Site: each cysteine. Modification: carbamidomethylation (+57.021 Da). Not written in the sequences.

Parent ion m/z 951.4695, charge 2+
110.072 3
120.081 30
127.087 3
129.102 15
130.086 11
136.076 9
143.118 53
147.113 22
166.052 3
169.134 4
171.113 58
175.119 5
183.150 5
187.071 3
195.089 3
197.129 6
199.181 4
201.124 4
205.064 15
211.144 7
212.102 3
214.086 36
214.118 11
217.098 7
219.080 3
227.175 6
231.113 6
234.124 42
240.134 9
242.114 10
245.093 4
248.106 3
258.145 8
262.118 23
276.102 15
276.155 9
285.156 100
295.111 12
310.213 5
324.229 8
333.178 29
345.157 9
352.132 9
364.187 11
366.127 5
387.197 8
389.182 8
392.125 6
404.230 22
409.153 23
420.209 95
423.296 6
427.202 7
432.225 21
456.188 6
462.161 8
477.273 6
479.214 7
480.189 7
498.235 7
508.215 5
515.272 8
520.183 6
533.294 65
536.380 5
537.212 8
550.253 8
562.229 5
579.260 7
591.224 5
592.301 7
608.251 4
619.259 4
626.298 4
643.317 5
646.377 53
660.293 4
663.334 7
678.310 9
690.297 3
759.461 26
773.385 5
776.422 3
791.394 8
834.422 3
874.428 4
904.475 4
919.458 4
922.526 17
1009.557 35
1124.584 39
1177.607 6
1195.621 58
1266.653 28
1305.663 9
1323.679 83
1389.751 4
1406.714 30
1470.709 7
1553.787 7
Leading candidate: AVNFM[Oxidation]GAADSYLLLSGEK (confidence 99%)
Monoisotopic mass: 1900.9241 Da | Intensity explained: 78% | Bond coverage: 16 of 17 | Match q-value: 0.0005 | Residues whose order the peaks leave open: A1-V2
Peak labels:
y1: 147.113
y2: 276.155
y3: 333.178
y4: 420.209
y5: 533.294
y6: 646.377
y7: 759.461
y8: 922.526
y9: 1009.557
y10: 1124.584
y11: 1195.621
y12: 1266.653
y13: 1323.679
y14: 1470.709
b2: 171.113
b3: 285.156
b4: 432.225
b5: 579.260
y1-H2O: 129.102
y1-NH3: 130.086
y2-H2O: 258.145
y11-H2O: 1177.607
y13-H2O: 1305.663
y14-CH4SO: 1406.714
y15-CH4SO: 1553.787
b5-NH3: 562.229
b6-NH3: 619.259
b7-CH4SO: 643.317
b7-NH3: 690.297
a2: 143.118
a4: 404.230
internal AD: 187.071
internal LL-CO: 199.181
internal LS: 201.124
internal M[Oxidation]G: 205.064
internal VN: 214.118
internal LL: 227.175
internal NF-CO: 234.124
internal NF: 262.118
internal M[Oxidation]GA: 276.102
internal FM[Oxidation]: 295.111
internal FM[Oxidation]G: 352.132
internal SYL: 364.187
internal DSY: 366.127
internal NFM[Oxidation]: 409.153
internal SYLL: 477.273
internal DSYL: 479.214
imm. F: 120.081
imm. Y: 136.076

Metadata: Species in the dataset: Spodoptera frugiperda and Trichoplusia ni. Recorded for this sample: strain: Sf21; material: cells; extract: tryptic peptides, high pH reversed-phase prefractionated; method: MaxQuant Andromeda peak list, HCD FTMS. Enzymatic digestion was performed using trypsin. These are deconvoluted peaks, so an ion of higher charge, the precursor included, can appear at its 1+ m/z.